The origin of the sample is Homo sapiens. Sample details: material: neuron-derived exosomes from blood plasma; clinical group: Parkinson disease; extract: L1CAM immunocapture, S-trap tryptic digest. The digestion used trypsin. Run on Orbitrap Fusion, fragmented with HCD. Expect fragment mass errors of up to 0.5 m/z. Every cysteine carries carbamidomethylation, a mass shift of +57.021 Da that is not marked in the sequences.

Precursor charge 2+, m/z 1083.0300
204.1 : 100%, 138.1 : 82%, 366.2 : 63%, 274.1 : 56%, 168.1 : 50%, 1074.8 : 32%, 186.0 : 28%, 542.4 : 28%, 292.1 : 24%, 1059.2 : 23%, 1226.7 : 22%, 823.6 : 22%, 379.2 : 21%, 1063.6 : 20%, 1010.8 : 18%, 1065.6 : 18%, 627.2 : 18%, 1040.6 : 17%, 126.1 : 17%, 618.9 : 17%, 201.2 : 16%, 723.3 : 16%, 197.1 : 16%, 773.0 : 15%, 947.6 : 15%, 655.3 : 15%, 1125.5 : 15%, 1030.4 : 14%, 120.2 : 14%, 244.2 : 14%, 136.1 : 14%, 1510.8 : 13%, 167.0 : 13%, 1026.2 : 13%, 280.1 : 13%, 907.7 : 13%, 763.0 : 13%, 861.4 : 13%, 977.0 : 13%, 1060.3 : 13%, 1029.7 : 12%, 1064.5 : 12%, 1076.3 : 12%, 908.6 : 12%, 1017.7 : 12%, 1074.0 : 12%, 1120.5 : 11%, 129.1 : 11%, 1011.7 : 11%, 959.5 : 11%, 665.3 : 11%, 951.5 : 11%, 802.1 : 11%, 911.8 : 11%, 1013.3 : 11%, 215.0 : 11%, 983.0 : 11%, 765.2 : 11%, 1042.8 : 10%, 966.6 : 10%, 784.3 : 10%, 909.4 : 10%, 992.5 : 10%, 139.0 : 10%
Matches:
1) [Formyl]-HNVYINGITYTPVSSTNEK [speculative]
Measured neutral mass: 2164.045 Da
What each peak is:
204.1 : 100% = ?, 138.1 : 82% = a1, 366.2 : 63% = ?, 274.1 : 56% = ?, 168.1 : 50% = ?, 1074.8 : 32% = ?, 186.0 : 28% = ?, 542.4 : 28% = b4, 292.1 : 24% = ?, 1059.2 : 23% = ?, 1226.7 : 22% = y11, 823.6 : 22% = ?, 379.2 : 21% = b3, 1063.6 : 20% = ?, 1010.8 : 18% = ?, 1065.6 : 18% = ?, 627.2 : 18% = ?, 1040.6 : 17% = b9, 126.1 : 17% = ?, 618.9 : 17% = ?, 201.2 : 16% = ?, 723.3 : 16% = ?, 197.1 : 16% = ?, 773.0 : 15% = ?, 947.6 : 15% = ?, 655.3 : 15% = b5, 1125.5 : 15% = y10, 1030.4 : 14% = ?, 120.2 : 14% = ?, 244.2 : 14% = ?, 136.1 : 14% = imm. Y, 1510.8 : 13% = y14, 167.0 : 13% = ?, 1026.2 : 13% = ?, 280.1 : 13% = b2, 907.7 : 13% = ?, 763.0 : 13% = ?, 861.4 : 13% = y8, 977.0 : 13% = ?, 1060.3 : 13% = ?, 1029.7 : 12% = ?, 1064.5 : 12% = ?, 1076.3 : 12% = ?, 908.6 : 12% = ?, 1017.7 : 12% = ?, 1074.0 : 12% = precursor-18(2+), 1120.5 : 11% = ?, 129.1 : 11% = ?, 1011.7 : 11% = ?, 959.5 : 11% = ?, 665.3 : 11% = y6, 951.5 : 11% = ?, 802.1 : 11% = ?, 911.8 : 11% = ?, 1013.3 : 11% = ?, 215.0 : 11% = ?, 983.0 : 11% = ?, 765.2 : 11% = ?, 1042.8 : 10% = ?, 966.6 : 10% = ?, 784.3 : 10% = ?, 909.4 : 10% = ?, 992.5 : 10% = ?, 139.0 : 10% = ?